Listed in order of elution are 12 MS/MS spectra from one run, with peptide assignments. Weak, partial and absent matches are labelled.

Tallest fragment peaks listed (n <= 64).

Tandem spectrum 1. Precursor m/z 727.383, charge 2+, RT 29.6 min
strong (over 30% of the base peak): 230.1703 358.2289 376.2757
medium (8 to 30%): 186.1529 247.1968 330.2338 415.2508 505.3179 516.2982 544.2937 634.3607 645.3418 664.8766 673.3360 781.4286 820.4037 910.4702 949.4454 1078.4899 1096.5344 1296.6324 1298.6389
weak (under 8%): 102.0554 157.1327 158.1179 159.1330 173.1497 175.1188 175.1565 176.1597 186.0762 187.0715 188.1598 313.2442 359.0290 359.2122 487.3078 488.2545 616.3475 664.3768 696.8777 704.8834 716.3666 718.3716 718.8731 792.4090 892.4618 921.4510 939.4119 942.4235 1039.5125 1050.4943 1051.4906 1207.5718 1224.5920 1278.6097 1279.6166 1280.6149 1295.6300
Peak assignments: y1 (376.28); y2 (505.32); y3 (634.36); y4 (781.43); y5 (910.47); y6 (1039.51); y7 (1096.53); b1 (358.23); b2 (415.25); b3 (544.29); b4 (673.34); b5 (820.40); b6 (949.45); b7 (1078.49); y2-H2O (487.31); y3-H2O (616.35); y5-H2O (892.46); a1 (330.23); a3 (516.30); a4 (645.34); a5 (792.41); a6 (921.45); a7 (1050.49); precursor-H2O 2+ (718.37); precursor-NH3 2+ (718.87); GE internal (187.07); immonium E (102.06); tag ion (230.17)
Peptide matches:
1. [TMT6plex]-QGEEFEQ[Deamidated]K[TMT6plex] [secure, 99%]
Modifications: a TMT 6/10/11-plex tag on the N-terminus, deamidation on Q7 and a TMT 6/10/11-plex tag on K8; Chemical formula: C58[13C]8H102N12[15N]2O22; Organism: Mus musculus; Order not fixed by the main ion series: none

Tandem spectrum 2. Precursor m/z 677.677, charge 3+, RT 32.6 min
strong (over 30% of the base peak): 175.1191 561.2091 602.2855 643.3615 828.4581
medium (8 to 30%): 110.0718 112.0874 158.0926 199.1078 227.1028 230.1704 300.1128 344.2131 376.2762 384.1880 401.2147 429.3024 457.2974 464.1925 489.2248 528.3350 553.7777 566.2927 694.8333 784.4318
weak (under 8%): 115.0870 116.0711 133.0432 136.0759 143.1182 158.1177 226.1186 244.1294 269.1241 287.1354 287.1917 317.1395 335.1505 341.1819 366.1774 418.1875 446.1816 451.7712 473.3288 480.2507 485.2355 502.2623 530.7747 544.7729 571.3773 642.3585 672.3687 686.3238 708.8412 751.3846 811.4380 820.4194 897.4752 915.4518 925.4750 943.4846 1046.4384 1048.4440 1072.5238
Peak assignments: y1 (175.12); y3 (401.21); y4 (502.26); y6 (672.37); y8 (828.46); y9 (943.48); y10 (1072.52); y12 2+ (694.83); b1 (287.19); b2 (344.21); b3 (457.30); b4 (528.34); b5 (643.36); b7 2+ (480.25); b8 2+ (544.77); b9 2+ (602.29); b12 2+ (708.84); y1-NH3 (158.09); y2-NH3 (287.14); y3-NH3 (384.19); y4-NH3 (485.24); y8-NH3 (811.44); y9-H2O (925.48); y12-NH3 2+ (686.32); a3 (429.30); TP internal (199.11); PE internal (227.10); C[Carbamidomethyl]R internal (317.14); C[Carbamidomethyl]RE internal (446.18); DC[Carbamidomethyl]RE internal (561.21); immonium R-NH3 (112.09); immonium C(cam) (133.04); tag ion (230.17)
Peptide matches:
1. [TMT6plex]-GGLADC[Carbamidomethyl]REN[Deamidated]GVGITPER [secure, 99%]
Modifications: a TMT 6/10/11-plex tag on the N-terminus, carbamidomethylation on C6 and deamidation on N9; Chemical formula: C80[13C]4H140N25[15N]O30S; Organism: Mus musculus; Order not fixed by the main ion series: C6-R7, G10-V11, P15-E16

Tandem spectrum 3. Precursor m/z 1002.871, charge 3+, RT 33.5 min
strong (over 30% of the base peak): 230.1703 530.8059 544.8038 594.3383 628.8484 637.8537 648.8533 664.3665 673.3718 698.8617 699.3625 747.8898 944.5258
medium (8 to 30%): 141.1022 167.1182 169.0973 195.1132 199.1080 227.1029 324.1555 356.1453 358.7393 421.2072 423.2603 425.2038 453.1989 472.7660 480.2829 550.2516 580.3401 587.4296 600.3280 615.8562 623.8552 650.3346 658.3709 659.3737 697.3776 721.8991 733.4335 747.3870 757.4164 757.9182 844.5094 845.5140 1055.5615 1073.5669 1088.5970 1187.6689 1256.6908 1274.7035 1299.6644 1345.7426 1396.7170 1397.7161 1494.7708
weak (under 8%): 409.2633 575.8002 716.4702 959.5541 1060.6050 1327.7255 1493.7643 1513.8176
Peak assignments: y3 (733.43); y5 (944.53); y5 2+ (472.77); y6 (1073.57); y8 (1299.66); y8 2+ (650.33); y9 (1396.72); y9 2+ (698.86); y10 (1493.76); y10 2+ (747.39); b1 (587.43); b2 (716.47); b2 2+ (358.74); b3 (845.51); b3 2+ (423.26); b4 (959.55); b4 2+ (480.28); b5 (1088.60); b5 2+ (544.80); b6 (1187.67); b6 2+ (594.34); b7 (1274.70); b7 2+ (637.85); b8 (1345.74); b8 2+ (673.37); b9 2+ (721.90); b10 (1513.82); b10 2+ (757.42); y6-H2O (1055.56); b7-H2O (1256.69); b7-H2O 2+ (628.85); b8-H2O (1327.73); b8-H2O 2+ (664.37); a5 (1060.61); AP-CO internal (141.10); PP-CO internal (167.12); AP internal (169.10); PP internal (195.11); PE-CO internal (199.11); PE internal (227.10); PPE internal (324.16); PEE internal (356.15); PPPE internal (421.21); PPEE internal (453.20); PPPEE internal (550.25); tag ion (230.17); y9 2+ 13C (699.36); y10 2+ 13C (747.89); b10 2+ 13C (757.92); y9 13C (1397.72); y10 13C (1494.77)
Peptide matches:
1. [TMT6plex]-K[TMT6plex]EENEVSAPAPPPEEPNK[Succinyl]EK[TMT6plex] [probable, 90%]
Modifications: a TMT 6/10/11-plex tag on the N-terminus, a TMT 6/10/11-plex tag on K1, succinylation on K18 and a TMT 6/10/11-plex tag on K20; Chemical formula: C123[13C]12H215N28[15N]3O45; Organism: Mus musculus; Order not fixed by the main ion series: P13-E14, P16-N17, K18-K20

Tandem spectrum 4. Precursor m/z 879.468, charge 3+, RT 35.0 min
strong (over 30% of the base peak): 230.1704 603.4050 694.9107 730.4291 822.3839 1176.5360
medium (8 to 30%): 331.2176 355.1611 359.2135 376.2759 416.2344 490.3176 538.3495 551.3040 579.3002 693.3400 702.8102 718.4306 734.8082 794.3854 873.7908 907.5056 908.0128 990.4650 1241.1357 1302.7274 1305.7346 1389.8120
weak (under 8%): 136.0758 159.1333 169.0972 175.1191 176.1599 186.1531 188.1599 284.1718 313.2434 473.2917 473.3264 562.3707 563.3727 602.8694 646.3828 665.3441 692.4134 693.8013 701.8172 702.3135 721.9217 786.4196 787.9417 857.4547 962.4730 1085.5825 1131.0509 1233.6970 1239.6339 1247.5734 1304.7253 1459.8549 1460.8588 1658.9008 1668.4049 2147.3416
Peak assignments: y1 (376.28); y2 (490.32); y3 (603.41); y4 (718.43); y5 2+ (538.35); y6 2+ (602.87); y7 2+ (646.38); y8 2+ (694.91); y9 (1459.85); y9 2+ (730.43); y10 2+ (787.94); y13 2+ (907.51); b1 (359.21); b2 (416.23); b3 (579.30); b4 (693.34); b5 (822.38); b7 (990.47); b9 (1176.54); b10 (1247.57); y2-NH3 (473.29); y9-NH3 2+ (721.92); a1 (331.22); a3 (551.30); a4 (665.34); a5 (794.39); a7 (962.47); PA internal (169.10); PAAD internal (355.16); PSEK[TMT6plex]D internal (786.42); immonium Y (136.08); tag ion (230.17); y13 2+ 13C (908.01); y9 13C (1460.86)
Peptide matches:
1. [TMT6plex]-EGYNEPAADAPSEK[TMT6plex]DLNK[TMT6plex] selected as M+1 [secure, 99%]
Modifications: a TMT 6/10/11-plex tag on the N-terminus, a TMT 6/10/11-plex tag on K14 and a TMT 6/10/11-plex tag on K18; Chemical formula: C106[13C]12H186N25[15N]3O39; Organism: Mus musculus; Order not fixed by the main ion series: P6-A7

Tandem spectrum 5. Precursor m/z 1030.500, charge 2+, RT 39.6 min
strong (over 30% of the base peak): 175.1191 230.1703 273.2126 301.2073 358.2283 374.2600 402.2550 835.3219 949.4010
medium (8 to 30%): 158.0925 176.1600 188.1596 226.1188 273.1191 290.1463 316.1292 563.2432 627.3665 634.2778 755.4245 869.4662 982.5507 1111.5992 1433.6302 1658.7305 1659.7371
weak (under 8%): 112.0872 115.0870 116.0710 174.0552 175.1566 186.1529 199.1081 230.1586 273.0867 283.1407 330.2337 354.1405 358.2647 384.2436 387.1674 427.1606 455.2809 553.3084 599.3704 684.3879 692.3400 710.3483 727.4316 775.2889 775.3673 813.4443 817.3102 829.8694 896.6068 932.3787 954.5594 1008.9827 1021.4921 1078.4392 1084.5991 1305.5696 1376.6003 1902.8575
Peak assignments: y1 (175.12); y2 (290.15); y5 (563.24); y6 (634.28); y8 (949.40); y9 (1078.44); y12 (1305.57); y13 (1376.60); y14 (1433.63); y16 (1658.73); y16 2+ (829.87); b1 (301.21); b2 (402.26); b4 (627.37); b5 (684.39); b6 (755.42); b8 (869.47); b9 (982.55); b10 (1111.60); y1-NH3 (158.09); y2-NH3 (273.12); y7-NH3 (835.32); y8-NH3 (932.38); b2-H2O (384.24); a1 (273.21); a2 (374.26); a4 (599.37); a6 (727.43); a9 (954.56); precursor-H2O 2+ (1021.49); TP internal (199.11); PQ internal (226.12); PQG internal (283.14); PW[Dioxidation] internal (316.13); PW[Dioxidation]A internal (387.17); immonium R-NH3 (112.09); tag ion (230.17); y16 13C (1659.74)
Peptide matches:
1. [TMT6plex]-ATPQGAGGLEPW[Dioxidation]AGSEDR [probable, 90%]
Modifications: a TMT 6/10/11-plex tag on the N-terminus and dioxidation on W12; Chemical formula: C84[13C]4H135N24[15N]O32; Organism: Mus musculus; Order not fixed by the main ion series: P3-Q4, P11-W12, G14-E16

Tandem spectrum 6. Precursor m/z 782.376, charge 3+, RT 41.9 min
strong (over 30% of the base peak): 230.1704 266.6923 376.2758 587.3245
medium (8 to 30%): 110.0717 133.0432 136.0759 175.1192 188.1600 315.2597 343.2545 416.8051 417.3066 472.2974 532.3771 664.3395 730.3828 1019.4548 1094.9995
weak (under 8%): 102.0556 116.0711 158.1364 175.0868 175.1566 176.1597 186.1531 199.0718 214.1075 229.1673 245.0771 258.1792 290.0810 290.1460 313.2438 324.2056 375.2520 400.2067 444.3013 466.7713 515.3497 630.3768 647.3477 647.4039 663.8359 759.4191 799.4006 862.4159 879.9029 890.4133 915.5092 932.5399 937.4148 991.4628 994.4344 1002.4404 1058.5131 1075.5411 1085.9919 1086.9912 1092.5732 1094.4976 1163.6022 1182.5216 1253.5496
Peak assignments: y1 (376.28); y2 (532.38); y2 2+ (266.69); y3 (647.40); y3 2+ (324.21); y6 (932.54); y6 2+ (466.77); y7 (1092.57); y8 (1163.60); y9 2+ (663.84); y12 2+ (879.90); y13 2+ (937.41); b1 (343.25); b2 (472.30); b3 (587.32); b4 (730.38); b5 (890.41); b6 (1019.45); b7 (1182.52); b8 (1253.55); y2-NH3 (515.35); y2-NH3 2+ (258.18); y3-NH3 (630.38); y4-NH3 (759.42); y6-NH3 (915.51); y7-NH3 (1075.54); a1 (315.26); a2 (444.30); a5 (862.42); a6 (991.46); ED internal (245.08); C[Carbamidomethyl]E internal (290.08); immonium E (102.06); immonium C(cam) (133.04); immonium Y (136.08); tag ion (230.17); y9 2+ 13C (664.34)
Peptide matches:
1. [TMT6plex]-LEDE[Methyl]C[Carbamidomethyl]EYAC[Carbamidomethyl]GVEDRK[TMT6plex] [probable, 90%]
Modifications: a TMT 6/10/11-plex tag on the N-terminus, methylation on E4, carbamidomethylation on C5, carbamidomethylation on C9 and a TMT 6/10/11-plex tag on K15; Chemical formula: C92[13C]8H159N23[15N]2O35S2; Organism: Mus musculus; Order not fixed by the main ion series: G10-E12

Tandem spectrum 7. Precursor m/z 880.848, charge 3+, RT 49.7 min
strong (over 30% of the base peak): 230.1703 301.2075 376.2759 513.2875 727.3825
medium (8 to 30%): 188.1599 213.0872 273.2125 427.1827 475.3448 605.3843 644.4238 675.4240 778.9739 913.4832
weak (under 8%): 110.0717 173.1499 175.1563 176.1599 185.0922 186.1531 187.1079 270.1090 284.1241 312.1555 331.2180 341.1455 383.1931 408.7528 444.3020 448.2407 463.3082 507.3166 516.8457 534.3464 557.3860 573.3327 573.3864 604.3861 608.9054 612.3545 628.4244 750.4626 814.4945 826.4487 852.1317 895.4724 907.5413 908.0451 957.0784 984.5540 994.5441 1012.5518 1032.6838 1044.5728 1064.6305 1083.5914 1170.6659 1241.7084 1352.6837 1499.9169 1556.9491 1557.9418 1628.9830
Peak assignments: y1 (376.28); y2 (475.34); y3 (604.39); y4 (675.42); y5 (1032.68); y5 2+ (516.85); y6 2+ (573.39); y7 2+ (608.91); y8 2+ (644.42); y10 (1499.92); y10 2+ (750.46); y11 (1556.95); y11 2+ (778.97); y12 2+ (814.49); y14 2+ (907.54); y15 2+ (957.08); b1 (301.21); b3 (513.29); b4 (612.35); b5 (727.38); b6 (826.45); b7 (913.48); b8 (1012.55); b9 (1083.59); b12 (1352.68); b7-H2O (895.47); b8-H2O (994.54); a1 (273.21); a8 (984.55); PD-CO internal (185.09); VS internal (187.11); PD internal (213.09); GPD internal (270.11); PDA internal (284.12); PDV internal (312.16); AGPD internal (341.15); PDVD internal (427.18); tag ion (230.17); y3 13C (605.38); y14 2+ 13C (908.05); y11 13C (1557.94)
Peptide matches:
1. [TMT6plex]-APDVDVSVAGPDAALK[TMT6plex]AEVK[TMT6plex] selected as M+1 [secure, 99%]
Modifications: a TMT 6/10/11-plex tag on the N-terminus, a TMT 6/10/11-plex tag on K16 and a TMT 6/10/11-plex tag on K20; Chemical formula: C109[13C]12H202N25[15N]3O36; Organism: Mus musculus; Order not fixed by the main ion series: P2-D3, P11-D12

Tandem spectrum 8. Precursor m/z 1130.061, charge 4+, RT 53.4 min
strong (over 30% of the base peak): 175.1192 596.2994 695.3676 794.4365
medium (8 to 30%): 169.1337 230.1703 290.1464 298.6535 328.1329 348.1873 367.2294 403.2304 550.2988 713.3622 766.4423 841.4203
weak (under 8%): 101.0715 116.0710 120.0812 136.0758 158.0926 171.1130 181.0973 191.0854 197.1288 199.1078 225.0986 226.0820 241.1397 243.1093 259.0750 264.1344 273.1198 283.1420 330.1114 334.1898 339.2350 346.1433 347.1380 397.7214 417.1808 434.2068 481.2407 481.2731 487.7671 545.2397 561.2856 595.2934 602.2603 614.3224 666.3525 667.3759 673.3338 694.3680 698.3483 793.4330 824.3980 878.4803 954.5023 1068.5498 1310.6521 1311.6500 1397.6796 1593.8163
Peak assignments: y1 (175.12); y2 (290.15); y3 (403.23); y4 (550.30); y5 (713.36); y6 (841.42); y7 (954.50); y8 (1068.55); y10 (1310.65); y11 (1397.68); y13 (1593.82); b1 (367.23); b2 (481.27); b2 2+ (241.14); b3 (596.30); b3 2+ (298.65); b4 (695.37); b4 2+ (348.19); b5 (794.44); b5 2+ (397.72); b11 2+ (698.35); y1-NH3 (158.09); y2-NH3 (273.12); y6-NH3 (824.40); b7-H2O 2+ (487.77); b8-H2O 2+ (561.29); a1 (339.24); a4 (667.38); a5 (766.44); VP-CO internal (169.13); PT-CO internal (171.11); PT-H2O internal (181.10); VP internal (197.13); PT internal (199.11); NQ internal (243.11); PTM[Oxidation]-H2O internal (328.13); PTM[Oxidation] internal (346.14); M[Oxidation]AQ internal (347.14); PTM[Oxidation]A internal (417.18); PTM[Oxidation]AQ internal (545.24); PTM[Oxidation]AQG internal (602.26); immonium Q (101.07); immonium F (120.08); immonium Y (136.08); tag ion (230.17); y10 13C (1311.65)
Peptide matches:
1. [TMT6plex]-HNDVVPTM[Oxidation]AQGVLEYK[TMT6plex]DTYGDDPVSNQNIQYFLDR selected as M+1 [probable, 90%]
2. [TMT6plex]-HNDVVP[Oxidation]TMAQGVLEYK[TMT6plex]DTYGDDPVSNQNIQYFLDR selected as M+1 [outside chance, 5%]
Localization is not certain.
Modifications: a TMT 6/10/11-plex tag on the N-terminus, oxidation on M8 and a TMT 6/10/11-plex tag on K16; Chemical formula: C193[13C]8H305N49[15N]2O65S; Organism: Mus musculus; Order not fixed by the main ion series: P6-G11, V12-D22, P23-V24, N26-Q27

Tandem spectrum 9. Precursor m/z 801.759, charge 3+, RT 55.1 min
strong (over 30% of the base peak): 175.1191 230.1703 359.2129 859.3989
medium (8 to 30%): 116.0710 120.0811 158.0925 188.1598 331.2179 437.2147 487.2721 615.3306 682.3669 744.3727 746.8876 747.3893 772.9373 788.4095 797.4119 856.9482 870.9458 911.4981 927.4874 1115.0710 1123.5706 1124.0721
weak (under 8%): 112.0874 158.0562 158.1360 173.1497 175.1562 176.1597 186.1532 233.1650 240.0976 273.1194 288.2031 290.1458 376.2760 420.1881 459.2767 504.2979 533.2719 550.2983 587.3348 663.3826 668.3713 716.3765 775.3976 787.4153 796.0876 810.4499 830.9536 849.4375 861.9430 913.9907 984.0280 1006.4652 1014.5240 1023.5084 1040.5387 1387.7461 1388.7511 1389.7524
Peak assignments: y1 (175.12); y2 (290.15); y3 (437.21); y4 (550.30); y5 (663.38); y6 (810.45); y7 (911.50); y8 (1040.54); y10 2+ (772.94); b1 (359.21); b2 (487.27); b3 (615.33); b4 (744.37); b5 (859.40); b6 (1006.47); b7 2+ (682.37); b8 2+ (746.89); b9 2+ (797.41); b10 2+ (870.95); b11 2+ (927.49); b12 2+ (984.03); b14 2+ (1115.07); y1-NH3 (158.09); y2-NH3 (273.12); y3-NH3 (420.19); y4-NH3 (533.27); y8-NH3 (1023.51); y14-NH3 2+ (1014.52); b9-H2O 2+ (788.41); b10-H2O 2+ (861.94); a1 (331.22); a2 (459.28); a3 (587.33); a4 (716.38); precursor-NH3 3+ (796.09); immonium R-NH3 (112.09); immonium F (120.08); tag ion (230.17); b8 2+ 13C (747.39)
Peptide matches:
1. [TMT6plex]-EQQEDFK[TMT6plex]ETFLLFDR [favoured, 75%]

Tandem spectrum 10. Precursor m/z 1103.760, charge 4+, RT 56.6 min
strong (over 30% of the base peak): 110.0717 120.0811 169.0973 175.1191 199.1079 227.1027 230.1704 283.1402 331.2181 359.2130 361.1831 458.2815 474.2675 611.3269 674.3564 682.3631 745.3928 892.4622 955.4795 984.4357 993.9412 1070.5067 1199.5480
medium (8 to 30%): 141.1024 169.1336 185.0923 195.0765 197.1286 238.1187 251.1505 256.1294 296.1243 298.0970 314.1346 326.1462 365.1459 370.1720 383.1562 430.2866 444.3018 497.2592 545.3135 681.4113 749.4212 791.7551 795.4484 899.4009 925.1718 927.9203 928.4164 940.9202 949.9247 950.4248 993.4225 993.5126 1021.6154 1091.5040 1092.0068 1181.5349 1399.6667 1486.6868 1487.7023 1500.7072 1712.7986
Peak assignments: y1 (175.12); y3 (361.18); y4 (474.27); y5 (611.33); y6 (682.36); y7 (795.45); y8 (955.48); y9 (1070.51); y10 (1199.55); y12 (1399.67); y13 (1486.69); y15 (1712.80); b1 (359.21); b2 (458.28); b3 (545.31); b4 (674.36); b5 (745.39); b6 (892.46); b7 (993.51); b12 (1500.71); b14 2+ (899.40); b15 2+ (949.92); b18 2+ (1091.50); y10-H2O (1181.53); b15-H2O 2+ (940.92); b16-H2O 2+ (984.44); a1 (331.22); a2 (430.29); PA-CO internal (141.10); PA internal (169.10); PV-CO internal (169.13); SP internal (185.09); PV internal (197.13); PE-CO internal (199.11); PE internal (227.10); SPA-H2O internal (238.12); HL internal (251.15); SPA internal (256.13); PAN internal (283.14); PES-H2O internal (296.12); C[Carbamidomethyl]H internal (298.10); PES internal (314.13); HTS internal (326.15); SPAN internal (370.17); immonium H (110.07); immonium F (120.08); tag ion (230.17); b15 2+ 13C (950.42); b18 2+ 13C (1092.01); y13 13C (1487.70)
Peptide matches:
1. [TMT6plex]-EVSEAFTSTGFDC[Carbamidomethyl]HTSPVFSPANPESSIEDC[Carbamidomethyl]LAHLGER selected as M+2 [probable, 95%]
Modifications: a TMT 6/10/11-plex tag on the N-terminus, carbamidomethylation on C13 and carbamidomethylation on C31; Chemical formula: C186[13C]4H286N49[15N]O67S2; Organism: Mus musculus; Order not fixed by the main ion series: S8-D12, C13-H14, S16-V18, F19-N23, P24-E25, S27-I28, G36-E37

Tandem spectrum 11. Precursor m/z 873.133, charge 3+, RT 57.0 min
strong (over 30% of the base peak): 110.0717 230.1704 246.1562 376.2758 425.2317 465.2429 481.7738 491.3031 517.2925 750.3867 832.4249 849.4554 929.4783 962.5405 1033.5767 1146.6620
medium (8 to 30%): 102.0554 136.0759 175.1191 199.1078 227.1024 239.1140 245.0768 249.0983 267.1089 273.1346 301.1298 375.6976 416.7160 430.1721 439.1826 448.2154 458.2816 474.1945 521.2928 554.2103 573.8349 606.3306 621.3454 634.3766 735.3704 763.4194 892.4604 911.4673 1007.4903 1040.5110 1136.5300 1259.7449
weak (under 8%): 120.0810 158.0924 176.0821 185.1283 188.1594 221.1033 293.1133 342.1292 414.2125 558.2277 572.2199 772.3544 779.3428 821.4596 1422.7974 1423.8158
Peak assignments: y1 (376.28); y2 (491.30); y2 2+ (246.16); y3 (606.33); y4 (735.37); y5 (832.42); y5 2+ (416.72); y6 (929.48); y6 2+ (465.24); b1 (458.28); b2 (621.35); b3 (750.39); b3 2+ (375.70); b4 (849.46); b4 2+ (425.23); b5 (962.54); b5 2+ (481.77); b6 (1033.58); b6 2+ (517.29); b7 (1146.66); b7 2+ (573.83); b8 (1259.74); b9 (1422.80); y6-H2O (911.47); y7-H2O (1040.51); a4 (821.46); LA internal (185.13); EP-CO internal (199.11); EP internal (227.10); HE-CO internal (239.11); ED internal (245.08); HE-H2O internal (249.10); HE internal (267.11); YH-CO internal (273.13); YE internal (293.11); YH internal (301.13); PED internal (342.13); LYH internal (414.21); YHE internal (430.17); PPED internal (439.18); PPEDD internal (554.21); immonium E (102.06); immonium H (110.07); immonium Y (136.08); tag ion (230.17)
Peptide matches:
1. [TMT6plex]-K[Succinyl]YEVLALLYHEPPEDDK[TMT6plex] [probable, 90%]
Modifications: a TMT 6/10/11-plex tag on the N-terminus, succinylation on K1 and a TMT 6/10/11-plex tag on K17; Chemical formula: C115[13C]8H187N23[15N]2O37; Organism: Mus musculus; Order not fixed by the main ion series: H10-E11

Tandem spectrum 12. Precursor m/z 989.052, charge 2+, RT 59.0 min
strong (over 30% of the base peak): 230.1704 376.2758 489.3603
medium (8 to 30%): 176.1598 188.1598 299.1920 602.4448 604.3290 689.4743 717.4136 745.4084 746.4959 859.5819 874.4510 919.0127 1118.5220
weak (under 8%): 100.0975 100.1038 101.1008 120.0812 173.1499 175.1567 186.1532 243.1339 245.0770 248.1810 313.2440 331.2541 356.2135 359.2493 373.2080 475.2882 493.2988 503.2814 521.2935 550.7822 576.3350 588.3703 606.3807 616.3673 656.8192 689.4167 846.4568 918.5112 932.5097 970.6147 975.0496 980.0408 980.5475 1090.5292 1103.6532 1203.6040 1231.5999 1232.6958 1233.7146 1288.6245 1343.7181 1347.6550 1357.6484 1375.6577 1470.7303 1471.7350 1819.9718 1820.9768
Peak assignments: y1 (376.28); y2 (489.36); y3 (602.44); y4 (689.47); y5 (746.50); y6 (859.58); y8 (1103.65); y9 (1232.70); b1 (299.19); b2 (356.21); b3 (503.28); b4 (616.37); b5 (745.41); b6 (874.45); b8 (1118.52); b9 (1231.60); b10 (1288.62); b11 (1375.66); y1-NH3 (359.25); y7-H2O (970.61); y10-H2O (1343.72); b11-H2O (1357.65); b12-H2O (1470.73); a3 (475.29); a4 (588.37); a5 (717.41); a6 (846.46); a8 (1090.53); a9 (1203.60); a11 (1347.66); precursor-H2O 2+ (980.04); IE internal (243.13); ED internal (245.08); immonium F (120.08); tag ion (230.17); precursor-H2O 2+ 13C (980.55); b12-H2O 13C (1471.74)
Peptide matches:
1. [TMT6plex]-S[Dehydrated]GFIEEDELGSILK[TMT6plex] [probable, 90%]
Modifications: a TMT 6/10/11-plex tag on the N-terminus, dehydration on S1 and a TMT 6/10/11-plex tag on K14; Chemical formula: C84[13C]8H147N17[15N]2O28; Organism: Mus musculus; Order not fixed by the main ion series: D7-E8

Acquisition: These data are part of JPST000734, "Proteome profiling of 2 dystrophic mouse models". Derived from Mus musculus. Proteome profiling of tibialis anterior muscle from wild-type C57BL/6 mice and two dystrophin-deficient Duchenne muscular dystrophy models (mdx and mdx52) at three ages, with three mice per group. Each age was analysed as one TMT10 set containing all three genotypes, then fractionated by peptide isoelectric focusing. Experimental condition: strain: C57BL/6 background; material: tibialis anterior muscle; health: mixed: healthy and Duchenne muscular dystrophy models; time: 16 weeks of age; multiplexed genotypes: wild type, mdx, mdx52 (3 mice each); fraction: IEF fraction 28. The peptides come from proteins digested with trypsin. The mass spectrometer used was Q Exactive, with HCD as the fragmentation method.